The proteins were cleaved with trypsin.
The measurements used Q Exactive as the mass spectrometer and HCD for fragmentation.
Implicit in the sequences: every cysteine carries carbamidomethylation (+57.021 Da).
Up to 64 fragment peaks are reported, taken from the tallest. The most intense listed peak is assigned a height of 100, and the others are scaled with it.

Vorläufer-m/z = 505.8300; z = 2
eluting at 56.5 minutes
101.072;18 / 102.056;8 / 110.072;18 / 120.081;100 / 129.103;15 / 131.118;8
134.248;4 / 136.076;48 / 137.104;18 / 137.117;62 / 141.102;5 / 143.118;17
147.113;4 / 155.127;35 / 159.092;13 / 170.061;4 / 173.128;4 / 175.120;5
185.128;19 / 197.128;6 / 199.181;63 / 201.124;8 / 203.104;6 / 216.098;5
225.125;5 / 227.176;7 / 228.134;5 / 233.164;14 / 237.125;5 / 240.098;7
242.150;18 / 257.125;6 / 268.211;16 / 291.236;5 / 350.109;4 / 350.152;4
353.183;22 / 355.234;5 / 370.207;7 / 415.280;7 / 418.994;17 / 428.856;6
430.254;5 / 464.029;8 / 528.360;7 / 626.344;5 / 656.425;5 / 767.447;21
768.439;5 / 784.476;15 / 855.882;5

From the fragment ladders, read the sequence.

Since the precursor at m/z 505.8300 has charge 2+, its neutral mass is 1009.645 Da.

y series (read from the C-terminus; start 19.018, water plus a proton):
y1 155.127: +136.109 = K(+8.01)
y2 268.211: +113.084 = L/I
y3 415.280: +147.069 = F
y4 528.360: +113.080 = L/I
y5 656.425: +128.065 = Q
y6 784.476: +128.051 = Q
The gap from the last y ion to the whole peptide (MH+) is 226.18, which corresponds to perhaps L/I + L/I

Reading from the N-terminal end, the b series starts at a proton (1.007):
b2 227.176: +226.169 = perhaps L/I + L/I
b3 355.234: +128.058 = Q

Sequence with mass gaps: [226.169]QQLFLK[Label:13C(6)15N(2)]. L = Leu or Ile.

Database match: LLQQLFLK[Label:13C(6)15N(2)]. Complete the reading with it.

226.169: LL, 226.168 by calculation
Whole peptide: calculated 1009.642 Da, measured 1009.645.

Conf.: confident
Fragment annotation:
| m/z | ion |
|---|---|
| 155.127 | y1 |
| 268.211 | y2 |
| 415.280 | y3 |
| 528.360 | y4 |
| 656.425 | y5 |
| 784.476 | y6 |
| 227.176 | b2 |
| 355.234 | b3 |
| 137.117 | y1-H2O |
| 767.447 | y6-NH3 |
| 199.181 | a2 |
| 370.207 | int LQQ |
| 101.072 | immonium Q |
| 120.081 | immonium F |